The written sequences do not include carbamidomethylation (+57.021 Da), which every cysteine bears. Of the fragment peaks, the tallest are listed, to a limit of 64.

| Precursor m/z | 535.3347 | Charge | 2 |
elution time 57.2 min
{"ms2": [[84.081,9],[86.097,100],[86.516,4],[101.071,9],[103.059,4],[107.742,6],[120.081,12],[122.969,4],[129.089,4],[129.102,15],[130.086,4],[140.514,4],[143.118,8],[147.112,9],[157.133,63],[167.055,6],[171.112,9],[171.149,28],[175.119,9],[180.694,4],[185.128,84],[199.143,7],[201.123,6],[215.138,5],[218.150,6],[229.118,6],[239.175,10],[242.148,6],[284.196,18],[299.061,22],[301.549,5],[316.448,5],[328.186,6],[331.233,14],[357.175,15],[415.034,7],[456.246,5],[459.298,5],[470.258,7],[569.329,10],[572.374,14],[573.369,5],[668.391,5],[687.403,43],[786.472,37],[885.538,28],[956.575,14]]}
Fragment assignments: 84.081 immonium K-NH3 | 86.097 immonium L/I | 101.071 immonium Q | 129.102 y(1)-H2O | 130.086 y(1)-NH3 | 143.118 internal-AV-CO | 147.112 y(1) | 157.133 a(2) | 171.112 internal-AV | 171.149 internal-VV-CO | 185.128 b(2) | 199.143 internal-VV | 201.123 y(2)-NH3 | 218.150 y(2) | 229.118 internal-DL | 242.148 internal-LQ | 284.196 b(3) | 328.186 internal-VDL | 331.233 y(3) | 357.175 internal-DLQ | 456.246 internal-VDLQ | 470.258 internal-DLQL | 572.374 y(5) | 687.403 y(6) | 786.472 y(7) | 885.538 y(8) | 956.575 y(9)
Candidate peptides:
  LAVVDLQLAK (confidence 99%)
PTMs: none
Share of listed intensity explained: 81%
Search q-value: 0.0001
Source protein: Catalase (ASPBRDRAFT_35995, A0A1L9UYS1)
Residues: 494-503
Observed mass: 1068.655 Da
Residues the ladder does not order: L6-Q7

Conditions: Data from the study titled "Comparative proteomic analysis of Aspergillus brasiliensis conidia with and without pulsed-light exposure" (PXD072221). Organism of origin: Aspergillus brasiliensis CBS 101740. Experimental condition: strain: CBS 101740; material: conidia; treatment: untreated control; dose: 0 J/cm2. The sample was digested using trypsin. Acquisition instrument: Q Exactive HF.